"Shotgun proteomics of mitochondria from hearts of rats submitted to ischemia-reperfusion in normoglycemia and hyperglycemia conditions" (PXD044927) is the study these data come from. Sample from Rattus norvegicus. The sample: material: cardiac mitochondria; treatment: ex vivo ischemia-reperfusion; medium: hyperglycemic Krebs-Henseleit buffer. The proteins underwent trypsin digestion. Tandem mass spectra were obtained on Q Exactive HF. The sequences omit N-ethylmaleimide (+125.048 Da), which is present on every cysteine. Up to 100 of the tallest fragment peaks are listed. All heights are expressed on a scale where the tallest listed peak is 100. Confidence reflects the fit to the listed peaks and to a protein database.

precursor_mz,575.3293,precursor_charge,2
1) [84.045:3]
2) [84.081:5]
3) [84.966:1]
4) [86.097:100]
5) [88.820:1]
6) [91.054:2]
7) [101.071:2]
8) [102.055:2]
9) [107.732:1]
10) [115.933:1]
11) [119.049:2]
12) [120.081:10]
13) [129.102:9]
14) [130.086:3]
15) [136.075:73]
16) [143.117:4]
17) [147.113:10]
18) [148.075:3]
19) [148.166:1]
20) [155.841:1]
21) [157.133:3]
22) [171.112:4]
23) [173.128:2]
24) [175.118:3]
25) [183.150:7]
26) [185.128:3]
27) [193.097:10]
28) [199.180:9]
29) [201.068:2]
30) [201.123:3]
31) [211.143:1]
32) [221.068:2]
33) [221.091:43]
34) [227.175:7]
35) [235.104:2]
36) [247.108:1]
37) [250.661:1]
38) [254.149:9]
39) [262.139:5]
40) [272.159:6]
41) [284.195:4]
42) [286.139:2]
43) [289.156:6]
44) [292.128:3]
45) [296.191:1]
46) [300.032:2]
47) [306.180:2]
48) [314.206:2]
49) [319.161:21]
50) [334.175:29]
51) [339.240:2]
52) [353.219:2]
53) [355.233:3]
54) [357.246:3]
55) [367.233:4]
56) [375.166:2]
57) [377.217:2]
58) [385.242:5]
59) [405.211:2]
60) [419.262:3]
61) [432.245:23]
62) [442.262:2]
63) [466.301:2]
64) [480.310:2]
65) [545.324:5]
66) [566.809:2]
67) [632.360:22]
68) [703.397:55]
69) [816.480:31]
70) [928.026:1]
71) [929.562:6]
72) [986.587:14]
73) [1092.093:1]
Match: YGLLASILGDK - high
Formula: C53H88N12O16 | Calculated mass: 1148.6441 Da | Error: -0.1 ppm | Bond coverage: 10 of 10 | Measured neutral mass: 1148.644 Da | Order taken from the database: none
Assigned peaks: 86.097: imm(L/I) | 136.075: imm(Y) | 703.397: y7 | 221.091: b2 | 816.480: y8 | 334.175: b3 | 432.245: y4 | 632.360: y6 | 319.161: y3 | 986.587: y10 | 193.097: a2 | 147.113: y1 | 129.102: y1-H2O | 199.180: int(LL-CO) | 254.149: int(LAS-H2O) | 227.175: int(LL) | 272.159: int(LAS) | 929.562: y9 | 545.324: y5 | 385.242: int(LLAS) | 262.139: y2 | 84.081: imm(K-NH3) | 143.117: int(GL-CO) | 284.195: int(GLL) | 171.112: int(GL) | 130.086: y1-NH3 | 201.123: int(SI) | 355.233: int(GLLA) | 185.128: int(LA) | 157.133: int(LA-CO) | 173.128: int(SI-CO) | 286.139: int(LGD) | 306.180: a3 | 566.809: precursor-NH3++ | 314.206: int(SIL)